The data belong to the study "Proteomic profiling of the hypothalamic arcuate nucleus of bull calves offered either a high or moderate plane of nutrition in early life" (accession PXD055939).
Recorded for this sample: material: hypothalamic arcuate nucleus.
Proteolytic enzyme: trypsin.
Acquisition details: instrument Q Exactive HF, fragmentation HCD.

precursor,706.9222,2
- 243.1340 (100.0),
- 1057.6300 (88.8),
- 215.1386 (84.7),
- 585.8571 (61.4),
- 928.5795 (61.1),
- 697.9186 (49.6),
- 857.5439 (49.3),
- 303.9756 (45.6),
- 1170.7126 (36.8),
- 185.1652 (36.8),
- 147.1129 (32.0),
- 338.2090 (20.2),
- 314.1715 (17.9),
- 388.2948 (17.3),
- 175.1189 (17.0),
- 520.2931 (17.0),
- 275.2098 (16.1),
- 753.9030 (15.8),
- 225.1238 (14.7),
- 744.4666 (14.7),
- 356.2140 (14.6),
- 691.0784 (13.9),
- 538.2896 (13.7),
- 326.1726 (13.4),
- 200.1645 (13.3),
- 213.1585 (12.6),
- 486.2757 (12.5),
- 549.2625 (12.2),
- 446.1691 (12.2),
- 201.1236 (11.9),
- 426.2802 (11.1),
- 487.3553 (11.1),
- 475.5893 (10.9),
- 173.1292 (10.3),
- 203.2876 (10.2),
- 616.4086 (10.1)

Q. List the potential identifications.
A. ELIEALQEVLKK (0.99)

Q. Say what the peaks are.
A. y1+ 147.1129, internal VL-CO 185.1652, internal VL 213.1585, a2+ 215.1386, b2-H2O+ 225.1238, b2+ 243.1340, y2+ 275.2098, internal IEA 314.1715, b3-H2O+ 338.2090, b3+ 356.2140, y3+ 388.2948, y4+ 487.3553, b5-H2O+ 538.2896, y10++ 585.8571, y5+ 616.4086, parent-H2O++ 697.9186, y6+ 744.4666, y7+ 857.5439, y8+ 928.5795, y9+ 1057.6300, y10+ 1170.7126

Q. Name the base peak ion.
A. Ion: b2+. m/z: 243.1340. Corresponds to the first 2 residues (EL), charge 1+.

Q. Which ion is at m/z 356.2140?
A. The peak at m/z 356.2140 is assigned to b3+, which represents the first 3 residues (ELI), charge 1+.

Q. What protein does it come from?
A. Cocaine- and amphetamine-regulated transcript protein (CARTPT, Q68RJ9), residues 52 to 63.